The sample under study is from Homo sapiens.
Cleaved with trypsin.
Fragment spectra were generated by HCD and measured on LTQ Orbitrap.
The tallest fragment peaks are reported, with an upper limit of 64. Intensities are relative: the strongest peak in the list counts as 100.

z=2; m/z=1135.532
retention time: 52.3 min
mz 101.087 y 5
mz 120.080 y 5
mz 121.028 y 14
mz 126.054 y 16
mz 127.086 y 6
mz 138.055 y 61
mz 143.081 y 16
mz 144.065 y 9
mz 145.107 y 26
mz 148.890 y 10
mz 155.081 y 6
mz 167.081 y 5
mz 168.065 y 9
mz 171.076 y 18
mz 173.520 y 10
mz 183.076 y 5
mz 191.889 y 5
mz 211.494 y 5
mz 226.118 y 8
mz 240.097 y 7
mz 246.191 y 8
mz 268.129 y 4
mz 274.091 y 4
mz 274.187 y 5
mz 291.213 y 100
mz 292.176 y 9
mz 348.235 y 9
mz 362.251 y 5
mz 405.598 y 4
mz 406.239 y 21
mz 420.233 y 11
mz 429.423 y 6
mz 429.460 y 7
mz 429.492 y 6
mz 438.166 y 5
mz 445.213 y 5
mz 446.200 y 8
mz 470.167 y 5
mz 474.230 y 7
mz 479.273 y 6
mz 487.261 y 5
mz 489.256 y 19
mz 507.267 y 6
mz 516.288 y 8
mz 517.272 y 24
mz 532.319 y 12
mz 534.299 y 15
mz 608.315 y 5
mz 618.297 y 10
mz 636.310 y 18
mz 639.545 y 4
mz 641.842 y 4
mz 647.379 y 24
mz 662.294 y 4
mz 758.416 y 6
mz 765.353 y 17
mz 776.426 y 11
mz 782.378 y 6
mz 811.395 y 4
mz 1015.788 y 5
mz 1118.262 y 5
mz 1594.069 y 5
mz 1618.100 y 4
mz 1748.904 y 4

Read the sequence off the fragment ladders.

The neutral mass of the precursor (m/z 1135.532, 2+) is 2269.049 Da.

y series read C-terminus first; origin at water plus a proton (19.018):
y1 291.213: +272.195 = K(+144.10)
y2 406.239: +115.026 = D
y3 534.299: +128.060 = Q
y4 647.379: +113.080 = L/I
y5 776.426: +129.047 = E
What remains between the final y ion and the whole peptide (MH+)? 1493.63 = an open gap

b ladder as read from the N-terminus, with a proton (1.007) as the base:
b1 292.176: +291.169 = F with the terminal +144.10
b2 420.233: +128.057 = Q
b3 507.267: +87.034 = S
b4 636.310: +129.043 = E
b5 765.353: +129.043 = E

Between the cleavages of b 765.353 and y 776.426, by the precursor mass: 729.28 = an open gap

That gives [iTRAQ4plex]-FQSEE[729.28 Da]ELQDK[iTRAQ4plex]; these steps do not settle the rest. I and L are not distinguished.

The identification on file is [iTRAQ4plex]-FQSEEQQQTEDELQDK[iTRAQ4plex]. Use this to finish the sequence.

729.28 Da is QQQTED, whose residues add up to 729.293.
The whole peptide comes to 2269.059 Da, against 2269.049 measured.

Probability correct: 0.99
Peak assignments: {"120.080": "F immonium", "145.107": "whole tag", "274.187": "y1-NH3", "291.213": "y1", "292.176": "b1", "406.239": "y2", "420.233": "b2", "479.273": "a3", "489.256": "b3-H2O", "507.267": "b3", "516.288": "y3-H2O", "517.272": "y3-NH3", "534.299": "y3", "608.315": "a4", "618.297": "b4-H2O", "636.310": "b4", "647.379": "y4", "758.416": "y5-H2O", "765.353": "b5", "776.426": "y5"}